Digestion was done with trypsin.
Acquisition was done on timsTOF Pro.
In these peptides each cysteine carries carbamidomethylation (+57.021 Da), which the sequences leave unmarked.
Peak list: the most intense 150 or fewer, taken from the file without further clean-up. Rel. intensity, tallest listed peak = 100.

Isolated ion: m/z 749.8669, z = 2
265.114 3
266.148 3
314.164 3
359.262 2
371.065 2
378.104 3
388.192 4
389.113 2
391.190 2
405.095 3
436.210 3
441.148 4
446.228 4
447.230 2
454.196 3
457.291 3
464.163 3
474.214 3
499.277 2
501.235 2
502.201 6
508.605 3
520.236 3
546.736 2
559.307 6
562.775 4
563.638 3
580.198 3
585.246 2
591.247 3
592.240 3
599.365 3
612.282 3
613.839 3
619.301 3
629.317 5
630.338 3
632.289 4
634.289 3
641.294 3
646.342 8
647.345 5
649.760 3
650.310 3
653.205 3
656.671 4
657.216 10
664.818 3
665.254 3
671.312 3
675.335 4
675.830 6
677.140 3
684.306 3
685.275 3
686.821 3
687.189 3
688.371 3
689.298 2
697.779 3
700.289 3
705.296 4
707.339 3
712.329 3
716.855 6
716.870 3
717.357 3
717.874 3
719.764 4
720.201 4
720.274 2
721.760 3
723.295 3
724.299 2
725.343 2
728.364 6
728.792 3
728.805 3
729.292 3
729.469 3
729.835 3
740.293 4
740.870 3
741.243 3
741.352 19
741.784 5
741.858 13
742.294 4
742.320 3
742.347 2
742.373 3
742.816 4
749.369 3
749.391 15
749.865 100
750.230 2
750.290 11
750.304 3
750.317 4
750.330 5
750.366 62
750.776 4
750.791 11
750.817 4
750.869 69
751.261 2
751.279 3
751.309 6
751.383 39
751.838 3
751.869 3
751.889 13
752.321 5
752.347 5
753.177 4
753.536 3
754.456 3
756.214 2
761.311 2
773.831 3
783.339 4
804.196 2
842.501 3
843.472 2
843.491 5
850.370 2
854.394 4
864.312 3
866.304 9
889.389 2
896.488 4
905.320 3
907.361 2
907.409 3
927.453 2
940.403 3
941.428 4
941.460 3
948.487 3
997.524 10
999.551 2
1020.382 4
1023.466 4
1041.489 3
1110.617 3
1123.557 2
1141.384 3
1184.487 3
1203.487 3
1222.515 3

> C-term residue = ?
K (lysine).

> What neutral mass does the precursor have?
1497.719 Da, found by subtracting 1.00728 from the m/z and multiplying the difference by 2.

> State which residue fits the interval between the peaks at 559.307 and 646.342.
The peaks are 87.035 apart, matching serine (S) with residue mass 87.032.

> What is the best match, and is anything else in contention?
CNNLTHLSLANNK
Confidence: confident, 99%

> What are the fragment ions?
389.113 b3+, 446.228 y4+, 447.230 y4+ iso1, 499.277 y9++, 502.201 b4+, 559.307 y5+, 562.775 b10++, 585.246 b5-H2O+, 629.317 y6-NH3+, 646.342 y6+, 647.345 y6+ iso1, 723.295 b6-NH3+, 724.299 b6-NH3+ iso1, 740.293 b6+, 740.870 p-H2O++, 741.352 p-NH3++, 741.858 p-NH3++ iso1, 749.865 p++, 896.488 y8+, 940.403 b8+, 997.524 y9+, 1110.617 y10+